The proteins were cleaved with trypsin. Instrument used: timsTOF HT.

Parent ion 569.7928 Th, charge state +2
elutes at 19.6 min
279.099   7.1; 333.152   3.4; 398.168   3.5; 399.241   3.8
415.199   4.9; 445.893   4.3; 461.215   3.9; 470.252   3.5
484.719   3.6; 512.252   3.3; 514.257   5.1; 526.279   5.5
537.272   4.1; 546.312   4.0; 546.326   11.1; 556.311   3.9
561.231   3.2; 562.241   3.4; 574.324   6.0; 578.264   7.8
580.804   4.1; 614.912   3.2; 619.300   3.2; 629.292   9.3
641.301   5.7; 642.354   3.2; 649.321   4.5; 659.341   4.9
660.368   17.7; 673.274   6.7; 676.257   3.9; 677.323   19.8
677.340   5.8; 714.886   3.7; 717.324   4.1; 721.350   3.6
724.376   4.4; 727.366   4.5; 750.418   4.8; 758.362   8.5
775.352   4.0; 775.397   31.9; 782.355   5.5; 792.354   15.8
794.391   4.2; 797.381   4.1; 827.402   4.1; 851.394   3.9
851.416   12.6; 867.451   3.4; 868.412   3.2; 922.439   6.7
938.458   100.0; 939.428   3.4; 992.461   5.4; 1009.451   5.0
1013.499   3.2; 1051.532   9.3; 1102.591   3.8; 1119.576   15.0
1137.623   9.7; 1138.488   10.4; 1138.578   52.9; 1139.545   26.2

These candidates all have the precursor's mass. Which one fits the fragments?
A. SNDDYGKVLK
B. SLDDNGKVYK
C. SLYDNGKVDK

(C)
Match counts for b and y ions: 3 for A, 5 for B and 7 for C.

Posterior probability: 99%
Peak labels: 461.215 y8-NH3++, 526.279 y9++, 546.326 y5+, 642.354 y6-H2O+, 660.368 y6+, 758.362 y7-NH3+, 775.397 y7+, 938.458 y8+, 992.461 b9+, 1051.532 y9+, 1138.578 prec+